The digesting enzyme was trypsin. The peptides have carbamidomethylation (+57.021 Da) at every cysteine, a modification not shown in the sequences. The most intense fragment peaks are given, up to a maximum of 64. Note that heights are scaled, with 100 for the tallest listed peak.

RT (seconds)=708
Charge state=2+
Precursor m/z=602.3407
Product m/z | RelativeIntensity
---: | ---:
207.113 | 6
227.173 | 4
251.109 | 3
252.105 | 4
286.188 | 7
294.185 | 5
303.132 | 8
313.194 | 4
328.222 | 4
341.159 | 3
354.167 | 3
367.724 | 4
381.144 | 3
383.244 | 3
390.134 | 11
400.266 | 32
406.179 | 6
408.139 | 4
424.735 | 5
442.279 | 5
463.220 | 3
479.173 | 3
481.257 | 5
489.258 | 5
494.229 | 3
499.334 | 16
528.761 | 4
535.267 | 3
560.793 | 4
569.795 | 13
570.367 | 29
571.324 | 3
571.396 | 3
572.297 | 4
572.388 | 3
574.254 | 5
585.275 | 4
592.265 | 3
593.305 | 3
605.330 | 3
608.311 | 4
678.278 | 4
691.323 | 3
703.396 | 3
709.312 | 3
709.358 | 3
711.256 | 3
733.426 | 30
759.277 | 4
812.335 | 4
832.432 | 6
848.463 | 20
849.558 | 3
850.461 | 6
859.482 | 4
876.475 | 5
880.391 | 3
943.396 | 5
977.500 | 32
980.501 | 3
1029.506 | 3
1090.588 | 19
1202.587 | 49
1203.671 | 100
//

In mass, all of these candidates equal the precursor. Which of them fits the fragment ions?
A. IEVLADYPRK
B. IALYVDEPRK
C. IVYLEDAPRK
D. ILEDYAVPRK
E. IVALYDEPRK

D

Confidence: 0.99
Marked peaks:
prec	1203.67
y_8	977.50
y_3	400.27
y_6	733.43
y_5	570.37
y_7	848.46
y_9	1090.59
y_4	499.33
y_2-NH3	286.19
y_7 2+	424.74
y_8 2+	489.26
a_3	328.22
int EDY	408.14
b_2	227.17
y_3-NH3	383.24
int EDYA	479.17